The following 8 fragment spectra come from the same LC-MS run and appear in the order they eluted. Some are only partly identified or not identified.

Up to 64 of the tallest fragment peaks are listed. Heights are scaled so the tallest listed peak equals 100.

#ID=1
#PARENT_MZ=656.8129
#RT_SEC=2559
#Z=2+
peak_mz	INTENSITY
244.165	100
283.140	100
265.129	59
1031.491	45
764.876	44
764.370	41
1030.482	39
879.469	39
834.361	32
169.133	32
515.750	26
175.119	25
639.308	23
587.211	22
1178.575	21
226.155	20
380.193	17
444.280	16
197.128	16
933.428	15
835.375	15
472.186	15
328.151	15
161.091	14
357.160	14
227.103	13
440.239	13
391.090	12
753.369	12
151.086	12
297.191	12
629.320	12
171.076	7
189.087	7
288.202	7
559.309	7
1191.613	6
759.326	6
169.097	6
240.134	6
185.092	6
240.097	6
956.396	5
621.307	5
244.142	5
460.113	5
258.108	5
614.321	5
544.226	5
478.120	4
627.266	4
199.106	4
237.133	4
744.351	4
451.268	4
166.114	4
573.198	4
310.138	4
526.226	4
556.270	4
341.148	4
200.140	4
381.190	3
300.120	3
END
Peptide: N(-nh3)GKPVC(cam)DDSLPK (prob. 0.50) / other (prob. 0.50)
Assigned peaks: 169.133 is PV-CO internal, 197.128 is PV internal, 226.155 is y_2-H2O, 244.165 is y_2, 265.129 is b_3-H2O, 283.140 is b_3, 357.160 is PVC(cam) internal, 380.193 is b_4, 391.090 is C(cam)DD internal, 444.280 is y_4, 472.186 is PVC(cam)D internal, 478.120 is C(cam)DDS internal, 515.750 is y_9(2+), 526.226 is b_10-H2O(2+), 559.309 is y_5, 587.211 is PVC(cam)DD internal, 834.361 is y_7, 933.428 is y_8, 1030.482 is y_9, 1031.491 is y_9 isotope

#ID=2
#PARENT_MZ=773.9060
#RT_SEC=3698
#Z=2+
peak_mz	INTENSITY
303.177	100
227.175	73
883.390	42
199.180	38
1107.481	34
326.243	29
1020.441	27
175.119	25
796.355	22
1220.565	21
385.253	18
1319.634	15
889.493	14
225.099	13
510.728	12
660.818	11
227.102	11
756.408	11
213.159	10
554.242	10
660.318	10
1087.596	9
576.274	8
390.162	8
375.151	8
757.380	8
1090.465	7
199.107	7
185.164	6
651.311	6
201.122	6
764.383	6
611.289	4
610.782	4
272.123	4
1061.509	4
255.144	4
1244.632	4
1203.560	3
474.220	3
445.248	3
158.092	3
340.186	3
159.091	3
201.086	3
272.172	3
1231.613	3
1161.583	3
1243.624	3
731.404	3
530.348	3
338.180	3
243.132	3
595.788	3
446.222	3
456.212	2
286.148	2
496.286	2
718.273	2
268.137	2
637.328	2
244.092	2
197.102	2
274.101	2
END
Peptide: IIVLSHSGYGTDQR at M+1 (prob. 0.99)
Explained intensity: 77% | Protein's organism: Ruegeria pomeroyi
Assigned peaks: 158.092 is y_1-NH3, 175.119 is y_1, 185.164 is IV-CO internal, 197.102 is SH-CO internal, 199.180 is a_2, 201.122 is LS internal, 213.159 is IV internal, 225.099 is SH internal, 227.175 is b_2, 244.092 is DQ internal, 274.101 is GTD internal, 286.148 is y_2-NH3, 303.177 is y_2, 326.243 is b_3, 338.180 is LSH internal, 510.728 is y_9(2+), 554.242 is y_10(2+), 576.274 is y_5, 610.782 is y_11(2+), 611.289 is y_11(2+) isotope, 651.311 is y_12-H2O(2+), 660.318 is y_12(2+), 660.818 is y_12(2+) isotope, 796.355 is y_7, 883.390 is y_8, 1020.441 is y_9, 1090.465 is y_10-NH3, 1107.481 is y_10, 1220.565 is y_11, 1243.624 is b_12, 1244.632 is b_12 isotope, 1319.634 is y_12

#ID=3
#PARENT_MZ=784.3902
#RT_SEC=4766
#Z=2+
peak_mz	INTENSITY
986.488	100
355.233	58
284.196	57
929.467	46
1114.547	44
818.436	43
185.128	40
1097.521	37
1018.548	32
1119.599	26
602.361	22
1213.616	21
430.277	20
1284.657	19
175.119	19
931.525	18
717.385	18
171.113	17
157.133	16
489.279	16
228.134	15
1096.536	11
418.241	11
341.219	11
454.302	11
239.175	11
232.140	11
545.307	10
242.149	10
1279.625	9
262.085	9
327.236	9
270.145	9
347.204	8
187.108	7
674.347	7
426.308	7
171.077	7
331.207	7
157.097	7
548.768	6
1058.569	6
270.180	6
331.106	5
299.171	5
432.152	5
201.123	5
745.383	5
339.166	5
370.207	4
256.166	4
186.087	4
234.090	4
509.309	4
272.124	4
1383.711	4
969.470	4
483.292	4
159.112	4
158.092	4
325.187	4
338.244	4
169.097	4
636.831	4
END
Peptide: VSTC(cam)TSLTDIAATAR at M+1 (prob. 0.99)
Explained intensity: 26% | Protein's organism: Ruegeria pomeroyi
Assigned peaks: 158.092 is y_1-NH3, 159.112 is a_2, 169.097 is b_2-H2O, 175.119 is y_1, 187.108 is b_2, 256.166 is IAA internal, 270.145 is b_3-H2O, 347.204 is y_3, 418.241 is y_4, 489.279 is y_5, 602.361 is y_6, 717.385 is y_7, 818.436 is y_8, 931.525 is y_9, 1018.548 is y_10, 1119.599 is y_11, 1279.625 is y_12

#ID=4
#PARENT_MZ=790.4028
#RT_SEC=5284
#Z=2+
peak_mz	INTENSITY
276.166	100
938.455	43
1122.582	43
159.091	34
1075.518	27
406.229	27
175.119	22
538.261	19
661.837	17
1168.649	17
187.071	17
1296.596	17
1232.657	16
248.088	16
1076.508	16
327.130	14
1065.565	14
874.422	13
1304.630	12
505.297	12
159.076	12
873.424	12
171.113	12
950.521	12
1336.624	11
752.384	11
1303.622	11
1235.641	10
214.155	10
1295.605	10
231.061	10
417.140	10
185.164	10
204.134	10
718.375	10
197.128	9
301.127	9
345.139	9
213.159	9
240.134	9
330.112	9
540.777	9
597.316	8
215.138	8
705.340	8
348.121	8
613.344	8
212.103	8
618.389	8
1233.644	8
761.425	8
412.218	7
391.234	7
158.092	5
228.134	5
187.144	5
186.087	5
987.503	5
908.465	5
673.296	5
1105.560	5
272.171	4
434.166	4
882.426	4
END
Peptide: GLIGYHGEFLTDTR at M+1 (prob. 0.99)
Explained intensity: 32% | Protein's organism: Ruegeria pomeroyi
Assigned peaks: 158.092 is y_1-NH3, 171.113 is b_2, 175.119 is y_1, 276.166 is y_2, 538.261 is y_9(2+), 752.384 is y_6, 938.455 is y_8, 1075.518 is y_9, 1295.605 is y_11, 1303.622 is b_12, 1304.630 is b_12 isotope

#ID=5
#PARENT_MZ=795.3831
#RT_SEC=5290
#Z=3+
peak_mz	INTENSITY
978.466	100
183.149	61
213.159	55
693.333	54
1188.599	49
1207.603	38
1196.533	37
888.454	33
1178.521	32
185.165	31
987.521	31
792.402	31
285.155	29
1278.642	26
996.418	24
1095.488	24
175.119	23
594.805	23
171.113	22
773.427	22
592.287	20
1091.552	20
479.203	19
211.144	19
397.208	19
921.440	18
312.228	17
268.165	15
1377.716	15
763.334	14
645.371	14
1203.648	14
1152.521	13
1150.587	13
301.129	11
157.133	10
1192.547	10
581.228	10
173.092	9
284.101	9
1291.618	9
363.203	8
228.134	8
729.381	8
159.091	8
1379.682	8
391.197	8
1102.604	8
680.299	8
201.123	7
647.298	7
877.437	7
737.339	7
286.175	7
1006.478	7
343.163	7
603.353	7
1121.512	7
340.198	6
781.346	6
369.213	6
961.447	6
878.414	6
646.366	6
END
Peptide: AVNMPSHGSDVTPIGEVTLNSCR (prob. 0.99)
Explained intensity: 57% | Protein's organism: Ruegeria pomeroyi
Assigned peaks: 171.113 is b_2, 175.119 is y_1, 183.149 is PI-CO internal, 201.123 is VT internal, 211.144 is PI internal, 228.134 is LN internal, 268.165 is PIG internal, 285.155 is b_3, 369.213 is TPIG internal, 397.208 is PIGE internal, 479.203 is y_4, 581.228 is PSHGSD internal, 592.287 is y_5, 594.805 is y_11(2+), 647.298 is b_13(2+), 693.333 is y_6, 737.339 is b_7, 792.402 is y_7, 921.440 is y_8, 961.447 is y_9-NH3, 978.466 is y_9, 996.418 is b_10, 1091.552 is y_10, 1095.488 is b_11, 1178.521 is b_12-H2O, 1188.599 is y_11, 1196.533 is b_12

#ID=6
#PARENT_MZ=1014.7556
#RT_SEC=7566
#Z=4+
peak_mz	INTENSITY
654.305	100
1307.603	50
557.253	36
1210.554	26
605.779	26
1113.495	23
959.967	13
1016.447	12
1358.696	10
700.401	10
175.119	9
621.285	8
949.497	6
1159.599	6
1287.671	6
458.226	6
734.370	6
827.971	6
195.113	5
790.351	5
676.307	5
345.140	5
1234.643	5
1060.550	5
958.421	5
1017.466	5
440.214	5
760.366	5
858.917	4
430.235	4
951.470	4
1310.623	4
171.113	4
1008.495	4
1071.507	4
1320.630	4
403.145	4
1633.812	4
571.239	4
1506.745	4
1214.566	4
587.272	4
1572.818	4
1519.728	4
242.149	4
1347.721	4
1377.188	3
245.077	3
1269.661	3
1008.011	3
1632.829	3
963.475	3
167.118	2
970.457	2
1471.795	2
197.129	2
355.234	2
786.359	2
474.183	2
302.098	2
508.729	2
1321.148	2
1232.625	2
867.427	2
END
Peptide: IGATDYLSKP(ox)ADATDITNALLATGDELPPPPENPMSADR at M+2 (prob. 0.65) / IGATDYLSKPADATDITNALLATGDELP(ox)PPPENPMSADR at M+2 (prob. 0.20)
Protein's organism: Ruegeria pomeroyi
Assigned peaks for the leading candidate: 167.118 is PP-CO internal, 171.113 is b_2, 175.119 is y_1, 195.113 is PP internal, 242.149 is b_3, 245.077 is DE internal, 302.098 is GDE internal, 345.140 is GATD internal, 403.145 is DATD internal, 440.214 is b_5-H2O, 458.226 is b_5, 508.729 is y_9(2+), 557.253 is y_10(2+), 605.779 is y_11(2+), 621.285 is b_6, 654.305 is y_12(2+), 676.307 is y_6, 734.370 is b_7, 790.351 is y_7, 949.497 is b_9, 1016.447 is y_9, 1113.495 is y_10, 1210.554 is y_11, 1307.603 is y_12

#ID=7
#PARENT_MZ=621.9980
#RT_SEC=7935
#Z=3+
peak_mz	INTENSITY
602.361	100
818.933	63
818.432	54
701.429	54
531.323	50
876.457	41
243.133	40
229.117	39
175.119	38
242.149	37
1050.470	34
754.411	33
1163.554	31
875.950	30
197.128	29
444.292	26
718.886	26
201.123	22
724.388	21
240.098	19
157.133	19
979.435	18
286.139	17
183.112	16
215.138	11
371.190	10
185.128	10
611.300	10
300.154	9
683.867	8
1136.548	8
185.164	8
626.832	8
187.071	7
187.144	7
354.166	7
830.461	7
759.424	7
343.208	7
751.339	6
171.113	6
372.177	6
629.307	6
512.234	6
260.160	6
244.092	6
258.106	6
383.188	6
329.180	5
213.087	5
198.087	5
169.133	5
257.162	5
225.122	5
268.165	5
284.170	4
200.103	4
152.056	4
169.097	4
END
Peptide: LDGAAAITEDALVASGLVR with a sodium ion in place of a proton (+21.982 Da); the site is not settled (prob. 0.90)
Protein's organism: Ruegeria pomeroyi
Assigned peaks: 157.133 is AI-CO internal, 171.113 is VA internal, 175.119 is y_1, 185.128 is AI internal, 187.071 is DA internal, 187.144 is IT-CO internal, 197.128 is IT-H2O internal, 200.103 is GAA internal, 201.123 is a_2, 215.138 is IT internal, 229.117 is b_2, 244.092 is DGA internal, 257.162 is y_2-NH3, 286.139 is b_3, 300.154 is DAL internal, 329.180 is ASGL internal, 444.292 is y_4, 531.323 is y_5, 602.361 is y_6, 626.832 is y_12(2+), 701.429 is y_7, 718.886 is y_14(2+), 754.411 is y_15(2+), 818.432 is y_17(2+), 818.933 is y_17(2+) isotope, 875.950 is y_18(2+), 876.457 is y_18(2+) isotope, 979.435 is b_10, 1050.470 is b_11, 1163.554 is b_12

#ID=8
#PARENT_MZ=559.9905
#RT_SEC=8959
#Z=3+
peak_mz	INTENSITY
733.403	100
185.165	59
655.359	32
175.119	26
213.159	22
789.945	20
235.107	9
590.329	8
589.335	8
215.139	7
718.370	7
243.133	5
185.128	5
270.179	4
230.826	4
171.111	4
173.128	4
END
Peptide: VLGVFVPLIEALTER with a sodium ion in place of a proton (+21.982 Da) (unlocalised) (prob. 0.40) / other (prob. 0.60)
Assigned peaks: 171.111 is LG internal, 175.119 is y_1, 185.128 is AL internal, 185.165 is a_2, 213.159 is b_2, 215.139 is LT internal, 270.179 is b_3, 589.335 is y_5, 655.359 is y_11(2+), 733.403 is y_13(2+), 789.945 is y_14(2+)

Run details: Species listed for the study: Alteromonas macleodii and Ruegeria pomeroyi DSS-3. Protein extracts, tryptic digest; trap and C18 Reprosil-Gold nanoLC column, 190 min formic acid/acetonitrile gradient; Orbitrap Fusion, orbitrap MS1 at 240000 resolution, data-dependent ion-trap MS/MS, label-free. Proteins were digested with trypsin. Measured on Orbitrap Fusion.